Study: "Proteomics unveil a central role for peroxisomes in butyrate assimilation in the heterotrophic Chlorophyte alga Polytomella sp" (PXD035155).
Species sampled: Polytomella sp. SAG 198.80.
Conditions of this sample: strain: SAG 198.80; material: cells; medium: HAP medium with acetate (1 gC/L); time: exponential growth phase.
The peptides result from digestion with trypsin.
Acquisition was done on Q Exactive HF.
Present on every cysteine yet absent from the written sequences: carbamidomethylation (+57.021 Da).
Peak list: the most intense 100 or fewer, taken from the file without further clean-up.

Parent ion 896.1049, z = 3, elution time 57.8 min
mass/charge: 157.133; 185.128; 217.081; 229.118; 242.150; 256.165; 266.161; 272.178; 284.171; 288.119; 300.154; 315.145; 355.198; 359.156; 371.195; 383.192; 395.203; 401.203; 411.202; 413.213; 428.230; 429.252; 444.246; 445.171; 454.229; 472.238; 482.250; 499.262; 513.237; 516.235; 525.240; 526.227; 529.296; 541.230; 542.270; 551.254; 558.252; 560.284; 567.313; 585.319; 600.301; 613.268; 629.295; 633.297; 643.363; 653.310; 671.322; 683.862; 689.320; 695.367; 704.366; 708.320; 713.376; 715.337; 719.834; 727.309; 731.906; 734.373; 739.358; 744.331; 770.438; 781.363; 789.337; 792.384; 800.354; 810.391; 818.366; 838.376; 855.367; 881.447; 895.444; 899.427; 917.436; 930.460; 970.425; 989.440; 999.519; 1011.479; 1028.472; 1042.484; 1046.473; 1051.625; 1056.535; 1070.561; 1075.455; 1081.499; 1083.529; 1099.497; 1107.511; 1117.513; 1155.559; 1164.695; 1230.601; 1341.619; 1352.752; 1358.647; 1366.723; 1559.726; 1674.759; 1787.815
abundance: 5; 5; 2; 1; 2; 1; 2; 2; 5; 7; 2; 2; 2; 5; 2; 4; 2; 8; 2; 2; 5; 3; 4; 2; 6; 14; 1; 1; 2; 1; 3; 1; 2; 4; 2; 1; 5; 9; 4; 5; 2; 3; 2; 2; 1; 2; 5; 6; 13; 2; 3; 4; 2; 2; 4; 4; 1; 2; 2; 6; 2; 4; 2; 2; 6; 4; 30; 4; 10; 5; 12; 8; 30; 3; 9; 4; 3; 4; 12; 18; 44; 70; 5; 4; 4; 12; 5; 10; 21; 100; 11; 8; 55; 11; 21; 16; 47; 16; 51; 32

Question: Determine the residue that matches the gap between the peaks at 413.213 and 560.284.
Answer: Here the gap is 147.071, a match for phenylalanine (F) with its residue mass of 147.068.

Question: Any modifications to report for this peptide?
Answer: The answer is no.

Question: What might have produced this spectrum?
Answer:
* ALTDAIQWLDSNQLAEVEEFEHK, 98%

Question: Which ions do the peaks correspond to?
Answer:
ion	m/z
a2	157.133
b2	185.128
internal-TD	217.081
internal-LD	229.118
internal-IQ	242.150
y2-H2O	266.161
y2	284.171
internal-TDA	288.119
internal-DAI	300.154
internal-QW	315.145
b4-H2O	383.192
y3-H2O	395.203
b4	401.203
y3	413.213
internal-IQW	428.230
a5	444.246
b5-H2O	454.229
b5	472.238
internal-AIQW	499.262
y4-H2O	542.270
y4	560.284
b6-H2O	567.313
b6	585.319
y5-H2O	671.322
y5	689.320
b7-H2O	695.367
b7	713.376
y6-H2O	800.354
y6	818.366
b8-H2O	881.447
y7-H2O	899.427
y7	917.436
y8-H2O	1028.472
y17-H2O²⁺	1042.484
y8	1046.473
y9-H2O	1099.497
y9	1117.513
y10	1230.601
y11-NH3	1341.619
y11	1358.647
y13	1559.726
y14	1674.759

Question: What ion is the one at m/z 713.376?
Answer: Identity of m/z 713.376: b7 - the first 7 residues (ALTDAIQ), charge 1+.